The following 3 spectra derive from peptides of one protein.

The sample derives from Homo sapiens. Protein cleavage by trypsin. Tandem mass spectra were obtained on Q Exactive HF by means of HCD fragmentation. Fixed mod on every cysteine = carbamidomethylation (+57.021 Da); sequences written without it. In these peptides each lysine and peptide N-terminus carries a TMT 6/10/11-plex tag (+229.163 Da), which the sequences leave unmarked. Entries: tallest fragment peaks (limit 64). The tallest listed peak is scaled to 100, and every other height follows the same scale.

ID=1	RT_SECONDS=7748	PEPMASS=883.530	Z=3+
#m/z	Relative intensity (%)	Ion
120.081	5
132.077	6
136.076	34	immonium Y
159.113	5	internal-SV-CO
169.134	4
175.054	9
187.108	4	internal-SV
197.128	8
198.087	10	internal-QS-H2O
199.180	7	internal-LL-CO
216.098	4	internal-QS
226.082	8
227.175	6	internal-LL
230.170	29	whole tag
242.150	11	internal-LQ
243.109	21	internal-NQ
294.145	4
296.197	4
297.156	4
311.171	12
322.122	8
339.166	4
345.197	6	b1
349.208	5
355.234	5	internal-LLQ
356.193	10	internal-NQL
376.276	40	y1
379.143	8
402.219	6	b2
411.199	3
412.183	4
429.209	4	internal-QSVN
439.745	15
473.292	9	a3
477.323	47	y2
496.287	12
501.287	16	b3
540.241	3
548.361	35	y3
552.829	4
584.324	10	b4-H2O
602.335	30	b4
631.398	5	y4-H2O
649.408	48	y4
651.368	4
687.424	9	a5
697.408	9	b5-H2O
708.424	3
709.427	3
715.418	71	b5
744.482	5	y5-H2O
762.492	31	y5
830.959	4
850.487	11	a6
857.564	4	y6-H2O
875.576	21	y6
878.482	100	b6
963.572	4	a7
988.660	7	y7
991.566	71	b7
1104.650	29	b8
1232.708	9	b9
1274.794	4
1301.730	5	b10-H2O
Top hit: DGVTLYLLQSVNQLLLTATK
Confidence: very strong, 99%

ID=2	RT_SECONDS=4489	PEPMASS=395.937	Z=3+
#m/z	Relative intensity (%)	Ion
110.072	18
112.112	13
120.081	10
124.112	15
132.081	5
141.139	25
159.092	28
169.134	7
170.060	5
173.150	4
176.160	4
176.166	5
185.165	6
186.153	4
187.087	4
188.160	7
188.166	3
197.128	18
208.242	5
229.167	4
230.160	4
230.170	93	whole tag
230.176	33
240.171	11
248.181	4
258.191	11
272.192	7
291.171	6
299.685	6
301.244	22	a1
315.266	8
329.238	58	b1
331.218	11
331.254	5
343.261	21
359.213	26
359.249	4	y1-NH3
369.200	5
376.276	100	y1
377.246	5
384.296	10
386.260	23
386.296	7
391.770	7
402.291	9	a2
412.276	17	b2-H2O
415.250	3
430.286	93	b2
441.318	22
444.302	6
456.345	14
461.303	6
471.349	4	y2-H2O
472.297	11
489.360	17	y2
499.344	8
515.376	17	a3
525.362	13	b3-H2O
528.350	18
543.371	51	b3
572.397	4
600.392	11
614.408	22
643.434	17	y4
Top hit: VTLPGLK
Confidence: very strong, 98%

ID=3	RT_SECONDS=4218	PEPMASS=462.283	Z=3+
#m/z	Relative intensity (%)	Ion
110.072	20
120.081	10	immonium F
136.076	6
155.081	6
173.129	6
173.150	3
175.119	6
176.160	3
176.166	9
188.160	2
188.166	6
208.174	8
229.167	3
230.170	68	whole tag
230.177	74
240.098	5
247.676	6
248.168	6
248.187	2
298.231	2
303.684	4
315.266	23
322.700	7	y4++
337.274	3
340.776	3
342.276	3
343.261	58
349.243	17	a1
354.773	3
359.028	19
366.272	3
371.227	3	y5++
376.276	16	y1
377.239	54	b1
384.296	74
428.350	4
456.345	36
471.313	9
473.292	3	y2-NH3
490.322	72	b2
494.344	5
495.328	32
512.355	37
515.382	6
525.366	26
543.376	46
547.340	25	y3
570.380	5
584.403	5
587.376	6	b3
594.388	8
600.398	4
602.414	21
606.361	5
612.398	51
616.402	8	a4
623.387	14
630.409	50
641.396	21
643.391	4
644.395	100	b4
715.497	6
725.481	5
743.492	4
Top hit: FIPGPPGNK
Confidence: very strong, 99%

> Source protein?
Structural maintenance of chromosomes flexible hinge domain-containing protein 1 (SMCHD1, A6NHR9).